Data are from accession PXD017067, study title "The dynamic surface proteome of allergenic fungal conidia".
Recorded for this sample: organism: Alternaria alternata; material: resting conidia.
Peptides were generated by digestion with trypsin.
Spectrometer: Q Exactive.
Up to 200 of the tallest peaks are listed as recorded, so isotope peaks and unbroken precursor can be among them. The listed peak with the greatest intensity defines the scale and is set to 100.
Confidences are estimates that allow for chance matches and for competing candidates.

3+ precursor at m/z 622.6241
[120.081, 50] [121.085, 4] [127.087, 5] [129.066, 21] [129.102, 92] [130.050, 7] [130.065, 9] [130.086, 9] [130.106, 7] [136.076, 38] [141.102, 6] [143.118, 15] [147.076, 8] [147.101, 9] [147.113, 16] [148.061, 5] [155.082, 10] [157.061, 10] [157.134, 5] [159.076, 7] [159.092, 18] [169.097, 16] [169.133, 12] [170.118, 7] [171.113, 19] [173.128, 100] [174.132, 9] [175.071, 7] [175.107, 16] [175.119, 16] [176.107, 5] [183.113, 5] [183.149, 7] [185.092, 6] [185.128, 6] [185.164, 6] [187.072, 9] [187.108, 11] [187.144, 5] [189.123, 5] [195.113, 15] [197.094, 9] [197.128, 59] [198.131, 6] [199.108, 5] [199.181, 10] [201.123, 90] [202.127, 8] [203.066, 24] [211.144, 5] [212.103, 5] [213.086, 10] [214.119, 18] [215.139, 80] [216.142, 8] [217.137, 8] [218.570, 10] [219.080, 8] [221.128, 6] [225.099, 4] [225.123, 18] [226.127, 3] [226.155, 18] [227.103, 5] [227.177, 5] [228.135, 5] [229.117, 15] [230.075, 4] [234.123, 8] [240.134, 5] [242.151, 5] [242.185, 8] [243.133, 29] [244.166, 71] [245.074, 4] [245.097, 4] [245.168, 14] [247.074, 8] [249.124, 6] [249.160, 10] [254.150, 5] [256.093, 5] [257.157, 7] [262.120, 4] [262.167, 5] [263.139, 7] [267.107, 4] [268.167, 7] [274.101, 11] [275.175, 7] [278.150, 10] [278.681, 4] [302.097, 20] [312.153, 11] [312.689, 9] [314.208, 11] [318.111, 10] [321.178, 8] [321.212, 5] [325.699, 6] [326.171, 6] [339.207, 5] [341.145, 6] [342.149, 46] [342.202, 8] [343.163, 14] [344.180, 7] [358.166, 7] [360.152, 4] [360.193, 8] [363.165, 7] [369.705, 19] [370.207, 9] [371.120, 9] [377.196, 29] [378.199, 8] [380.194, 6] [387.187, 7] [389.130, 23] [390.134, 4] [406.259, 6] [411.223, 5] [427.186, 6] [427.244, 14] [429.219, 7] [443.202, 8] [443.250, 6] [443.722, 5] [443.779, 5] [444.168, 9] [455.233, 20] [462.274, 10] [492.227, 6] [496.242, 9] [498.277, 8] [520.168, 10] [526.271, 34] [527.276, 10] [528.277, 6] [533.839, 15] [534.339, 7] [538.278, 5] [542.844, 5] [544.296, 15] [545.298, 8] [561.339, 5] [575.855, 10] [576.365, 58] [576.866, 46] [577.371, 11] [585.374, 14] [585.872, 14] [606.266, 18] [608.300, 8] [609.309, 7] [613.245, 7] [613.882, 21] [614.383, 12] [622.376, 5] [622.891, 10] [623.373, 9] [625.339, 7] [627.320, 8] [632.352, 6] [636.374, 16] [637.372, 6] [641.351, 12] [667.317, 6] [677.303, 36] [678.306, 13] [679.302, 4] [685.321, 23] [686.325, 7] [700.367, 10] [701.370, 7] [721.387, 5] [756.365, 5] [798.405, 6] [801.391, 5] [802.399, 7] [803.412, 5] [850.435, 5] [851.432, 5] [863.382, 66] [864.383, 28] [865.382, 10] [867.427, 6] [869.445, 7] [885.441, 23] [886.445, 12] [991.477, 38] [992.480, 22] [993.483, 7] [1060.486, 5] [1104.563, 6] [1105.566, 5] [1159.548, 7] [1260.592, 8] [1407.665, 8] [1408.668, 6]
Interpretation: EISDADMIKWANDMAR
Estimated probability: 90%
Close rivals: -
Mods: none | Chemical formula: C78H124N22O27S2 | Precursor mass error: +3.1 ppm | Backbone bonds with an ion: 9 of 15
Ions assigned: 159.092 is immonium W, 175.119 is y1, 215.139 is a2, 216.142 is a2 iso1, 225.123 is b2-18, 226.127 is b2-18 iso1, 243.133 is b2, 312.153 is b3-18, 377.196 is y3, 378.199 is y3 iso1, 427.186 is b4-18, 492.227 is y4, 496.242 is y8^2, 606.266 is y5, 613.245 is b6-18, 677.303 is y6, 678.306 is y6 iso1, 863.382 is y7, 864.383 is y7 iso1, 865.382 is y7 iso2, 991.477 is y8, 992.480 is y8 iso1, 993.483 is y8 iso2, 1104.563 is y9, 1105.566 is y9 iso1, 1260.592 is b11